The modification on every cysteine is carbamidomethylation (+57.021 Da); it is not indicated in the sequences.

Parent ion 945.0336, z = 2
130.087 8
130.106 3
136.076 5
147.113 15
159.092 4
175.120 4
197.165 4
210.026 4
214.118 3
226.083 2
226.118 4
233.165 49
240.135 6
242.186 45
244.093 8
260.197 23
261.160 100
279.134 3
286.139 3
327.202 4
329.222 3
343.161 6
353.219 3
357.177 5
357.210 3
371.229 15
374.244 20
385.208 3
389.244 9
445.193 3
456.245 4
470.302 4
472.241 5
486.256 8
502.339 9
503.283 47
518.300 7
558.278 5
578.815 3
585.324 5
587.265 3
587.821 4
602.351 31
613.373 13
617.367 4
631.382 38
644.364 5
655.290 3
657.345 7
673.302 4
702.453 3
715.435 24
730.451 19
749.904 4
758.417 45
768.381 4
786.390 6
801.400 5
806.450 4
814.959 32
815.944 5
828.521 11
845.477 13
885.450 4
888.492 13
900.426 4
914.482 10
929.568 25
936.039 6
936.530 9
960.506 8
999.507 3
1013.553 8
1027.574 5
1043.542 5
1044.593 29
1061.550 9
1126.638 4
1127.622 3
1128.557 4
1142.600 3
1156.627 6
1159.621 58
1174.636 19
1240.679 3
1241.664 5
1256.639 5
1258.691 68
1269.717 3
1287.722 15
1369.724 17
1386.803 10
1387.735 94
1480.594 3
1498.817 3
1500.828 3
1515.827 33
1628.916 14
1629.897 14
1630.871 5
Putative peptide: IFLKEVN[+0.9840]DTLLVNELK
Certainty: 99%
Molecular formula: C87H145N19O27 | Theoretical neutral mass: 1888.0557 Da | Explained intensity: 86% | From protein: Periostin (POSTN, Q15063) | Neutral mass: 1888.053 Da | Order not shown by the fragments: none
Peak labels:
- 261.160: b2
- 1387.735: y12
- 1258.691: y11
- 1159.621: y10
- 233.165: a2
- 503.283: y4
- 758.417: y13++
- 242.186: y2-H2O
- 631.382: b5
- 1515.827: y13
- 814.959: y14++
- 602.351: y5
- 1044.593: y9
- 929.568: y8
- 715.435: y6
- 260.197: y2
- 374.244: b3
- 730.451: b6
- 1174.636: b10
- 1369.724: y12-H2O
- 371.229: y3-H2O
- 1287.722: b11
- 147.113: y1
- 1628.916: y14
- 845.477: b7
- 888.492: y15++
- 613.373: b5-H2O
- 828.521: y7
- 1061.550: b9
- 936.530: p-NH3++
- 389.244: y3
- 502.339: b4
- 960.506: b8
- 130.087: y1-NH3
- 486.256: y4-NH3
- 244.093: internal NE
- 518.300: internal FLKE
- 1156.627: b10-H2O
- 936.039: p-H2O++
- 343.161: internal VNE
- 585.324: y5-NH3
- 1027.574: y9-NH3
- 644.364: b11++
- 1043.542: b9-H2O
- 1241.664: y11-NH3
- 472.241: b8-NH3++
- 357.177: internal NEL
- 749.904: y13-NH3++
- 587.821: b10++
- 327.202: internal LVN
- 456.245: internal LVNE
- 214.118: internal VN
- 1240.679: y11-H2O
- 445.193: internal N[+0.9840]DTL
- 1142.600: y10-NH3
- 1269.717: b11-H2O
- 578.815: b10-H2O++
- 1500.828: b13
- 702.453: a6
- 226.083: internal NE-H2O

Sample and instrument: In terms of species, the sample is from Homo sapiens. Sample details: material: lung tissue; clinical group: lung adenocarcinoma tumor; method: nanoLC-MS/MS, Q Exactive Plus, data-dependent, label-free. The protease here was trypsin. Fragmentation: HCD.